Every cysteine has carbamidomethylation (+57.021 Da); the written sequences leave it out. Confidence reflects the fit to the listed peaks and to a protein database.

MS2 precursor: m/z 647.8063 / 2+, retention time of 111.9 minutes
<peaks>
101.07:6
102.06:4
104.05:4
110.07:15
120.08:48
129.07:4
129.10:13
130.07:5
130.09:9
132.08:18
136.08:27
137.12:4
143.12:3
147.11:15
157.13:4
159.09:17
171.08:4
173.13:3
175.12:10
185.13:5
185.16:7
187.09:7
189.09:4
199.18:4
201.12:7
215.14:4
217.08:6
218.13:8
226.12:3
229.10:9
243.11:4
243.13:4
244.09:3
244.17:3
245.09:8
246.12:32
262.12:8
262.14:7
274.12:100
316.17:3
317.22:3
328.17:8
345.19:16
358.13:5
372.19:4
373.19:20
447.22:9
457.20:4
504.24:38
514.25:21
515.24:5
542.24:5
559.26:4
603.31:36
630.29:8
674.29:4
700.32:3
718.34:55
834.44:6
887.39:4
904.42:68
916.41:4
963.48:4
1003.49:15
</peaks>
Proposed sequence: [Carbamyl]-FTVWDVGGQDK (confidence 99%)
PTMs: carbamylation on the N-terminus
Formula: C58H83N15O19
Mass error: -0.7 ppm
Explained intensity: 62%
Residues the ladder does not order: F1-T2, G8-Q9
Explained peaks: 147.11 (y1), 262.14 (y2), 447.22 (y4), 504.24 (y5), 603.31 (y6), 718.34 (y7), 904.42 (y8), 1003.49 (y9), 129.10 (y1-H2O), 130.09 (y1-NH3), 372.19 (y3-H2O), 700.32 (y7-H2O), 274.12 (b2-H2O), 373.19 (b3-H2O), 559.26 (b4-H2O), 674.29 (b5-H2O), 173.13 (internal-TV-CO), 201.12 (internal-TV), 243.11 (internal-GGQ), 244.09 (internal-QD), 358.13 (internal-GGQD), 101.07 (Q immonium), 120.08 (F immonium), 159.09 (W immonium)

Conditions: The sample analysed here came from Homo sapiens. Fragmentation mode: HCD.